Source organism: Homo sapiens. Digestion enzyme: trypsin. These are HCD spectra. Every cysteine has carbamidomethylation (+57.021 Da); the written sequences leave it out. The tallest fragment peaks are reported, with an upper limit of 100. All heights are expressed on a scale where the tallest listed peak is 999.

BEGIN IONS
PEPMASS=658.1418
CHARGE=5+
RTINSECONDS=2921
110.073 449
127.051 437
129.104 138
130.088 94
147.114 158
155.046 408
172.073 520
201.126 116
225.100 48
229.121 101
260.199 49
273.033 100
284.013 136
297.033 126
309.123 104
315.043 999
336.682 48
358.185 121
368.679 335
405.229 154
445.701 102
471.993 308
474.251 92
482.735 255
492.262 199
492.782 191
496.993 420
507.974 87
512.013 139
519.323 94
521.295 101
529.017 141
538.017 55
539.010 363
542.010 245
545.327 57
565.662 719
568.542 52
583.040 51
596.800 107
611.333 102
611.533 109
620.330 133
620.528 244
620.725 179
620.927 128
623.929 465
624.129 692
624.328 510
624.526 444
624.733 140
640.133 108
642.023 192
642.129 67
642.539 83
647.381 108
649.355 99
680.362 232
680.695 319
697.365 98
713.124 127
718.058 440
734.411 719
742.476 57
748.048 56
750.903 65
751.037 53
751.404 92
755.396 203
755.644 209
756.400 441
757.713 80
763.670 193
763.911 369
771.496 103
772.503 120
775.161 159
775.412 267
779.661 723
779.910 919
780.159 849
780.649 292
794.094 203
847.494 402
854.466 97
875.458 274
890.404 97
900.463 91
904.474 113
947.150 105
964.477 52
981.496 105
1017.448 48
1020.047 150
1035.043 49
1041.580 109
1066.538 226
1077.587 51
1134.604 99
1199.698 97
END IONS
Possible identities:
* GNPGLHSPM[Oxidation]LDLDNDTRPSVLGHLSQTASLK | secure, 99%
PTMs: oxidation on M9
Elemental formula: C139H228N42O48S
Mass error: +9.6 ppm
Species: Homo sapiens
Order not fixed by the main ion series: G1-N2, P3-H6, P8-M9, N14-D15, T16-L21, T27-S29
Fragment annotation:
* 110.073 = immonium H
* 129.104 = y(1)-18
* 130.088 = y(1)-17
* 147.114 = y(1)
* 155.046 = b(2)-17
* 172.073 = b(2)
* 201.126 = y(4)-17(2+)
* 260.199 = y(2)
* 309.123 = b(4)-17
* 358.185 = int(PM[Oxidation]L)
* 405.229 = int(PGLH)
* 445.701 = b(9)-17(2+)
* 492.262 = int(PGLHS)
* 492.782 = y(9)(2+)
* 519.323 = y(5)
* 521.295 = y(10)(2+)
* 565.662 = y(16)(3+)
* 623.929 = y(29)(5+)
* 624.129 = y(29)(5+)+i
* 624.328 = y(29)(5+)+2i
* 624.526 = y(29)(5+)+3i
* 642.023 = y(18)(3+)
* 647.381 = y(6)
* 680.362 = y(19)(3+)
* 680.695 = y(19)(3+)+i
* 718.058 = y(20)(3+)
* 734.411 = y(7)
* 756.400 = y(21)(3+)
* 794.094 = y(22)(3+)
* 847.494 = y(8)
* 875.458 = y(24)(3+)
* 904.474 = y(25)(3+)
* 1020.047 = y(19)(2+)
* 1041.580 = y(10)